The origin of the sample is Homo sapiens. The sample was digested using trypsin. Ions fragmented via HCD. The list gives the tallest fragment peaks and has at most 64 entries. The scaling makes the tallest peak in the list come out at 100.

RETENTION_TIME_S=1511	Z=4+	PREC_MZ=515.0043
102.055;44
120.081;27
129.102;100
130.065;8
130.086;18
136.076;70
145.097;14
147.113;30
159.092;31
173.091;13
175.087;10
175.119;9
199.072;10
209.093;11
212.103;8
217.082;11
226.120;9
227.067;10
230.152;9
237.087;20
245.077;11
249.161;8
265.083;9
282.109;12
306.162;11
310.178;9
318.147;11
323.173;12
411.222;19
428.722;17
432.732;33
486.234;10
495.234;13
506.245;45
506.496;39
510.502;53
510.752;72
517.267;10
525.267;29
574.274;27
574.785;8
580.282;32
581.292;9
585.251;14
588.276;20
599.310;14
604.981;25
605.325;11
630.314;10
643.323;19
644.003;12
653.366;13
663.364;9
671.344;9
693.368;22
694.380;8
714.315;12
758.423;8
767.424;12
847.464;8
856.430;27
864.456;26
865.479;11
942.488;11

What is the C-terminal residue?
K = lysine.

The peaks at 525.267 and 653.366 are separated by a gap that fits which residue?
A difference of 128.099 is observed; it matches lysine (K), residue mass 128.095.

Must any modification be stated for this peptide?
Yes, it has deamidation on N2.

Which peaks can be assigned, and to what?
147.113,y1 +K
310.178,y2 +Y
411.222,y3 +T
525.267,y4 +N
653.366,y5 +K
864.456,y7 +PN
432.732,y7^2
599.310,y9^2 +FW
604.981,y14^3
643.323,y15^3 +N(+0.98)
245.077,b2 +EN(+0.98)
129.102,y1-H2O
130.086,y1-NH3
227.067,b2-H2O
585.251,b5-H2O
495.234,b8-H2O^2
588.276,b9-H2O^2
102.055,a1
217.082,a2
510.502,prec-H2O^4
510.752,prec-NH3^4
212.103,int(PN)
230.152,int(TK)
120.081,imm(F)
136.076,imm(Y)
159.092,imm(W)

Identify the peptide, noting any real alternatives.
EN(+0.98)TKEEKFWPNKNTYK
Probability: 99%

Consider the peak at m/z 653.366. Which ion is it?
Ion: y5. m/z: 653.366. Corresponds to the last 5 residues (KNTYK), charge 1+.

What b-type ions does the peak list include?
b2.